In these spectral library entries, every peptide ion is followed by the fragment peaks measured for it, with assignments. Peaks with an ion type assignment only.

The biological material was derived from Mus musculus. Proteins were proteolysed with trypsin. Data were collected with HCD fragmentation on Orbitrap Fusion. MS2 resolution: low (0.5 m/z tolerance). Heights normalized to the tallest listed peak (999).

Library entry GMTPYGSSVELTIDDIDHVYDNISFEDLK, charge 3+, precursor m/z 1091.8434
129.14 | 511 (y1-H2O); 136.06 | 550 (Y immonium);
147.17 | 328 (y1); 161.04 | 326 (a2);
189.04 | 526 (b2); 260.23 | 527 (y2);
290.08 | 293 (b3); 651.32 | 269 (y5);
738.39 | 427 (y6); 740.54 | 292 (y12++);
834.55 | 255 (y7-NH3); 965.66 | 344 (y8);
1076.87 | 999 (y18++); 1133.47 | 646 (y19++);
1243.38 | 768 (y10); 1291.02 | 633 (y22++);
1353.79 | 356 (y24-H2O++); 1362.48 | 516 (y24++)
Confidence: almost certain

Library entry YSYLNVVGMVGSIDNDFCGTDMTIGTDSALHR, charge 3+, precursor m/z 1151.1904
136.06 | 756 (Y immonium); 175.15 | 354 (y1);
223.09 | 141 (a2); 251.09 | 253 (b2);
312.22 | 274 (y2); 396.17 | 549 (b3-H2O);
397.09 | 162 (b3-H2O M+1); 414.20 | 305 (b3);
425.16 | 168 (y3); 527.28 | 151 (b4);
583.33 | 400 (y5); 584.32 | 200 (y5 M+1);
624.32 | 227 (b5-NH3); 641.28 | 203 (b5);
698.36 | 186 (y6); 723.35 | 348 (b6-NH3);
724.36 | 142 (b6-NH3 M+1); 740.43 | 440 (b6);
741.45 | 250 (b6 M+1); 799.47 | 178 (y7);
822.46 | 141 (b7-NH3); 839.53 | 220 (b7);
856.45 | 938 (y8); 857.47 | 544 (y8 M+1);
879.50 | 162 (b8-NH3); 969.51 | 379 (y9);
970.50 | 230 (y9 M+1); 1027.52 | 189 (b9);
1035.30 | 198 (y19++); 1070.57 | 322 (y10);
1071.55 | 240 (y10 M+1); 1163.40 | 284 (y22++);
1201.62 | 263 (y11); 1307.37 | 999 (y25++);
1316.66 | 204 (y12); 1317.59 | 186 (y12 M+1);
1356.95 | 963 (y26++)
Confidence: almost certain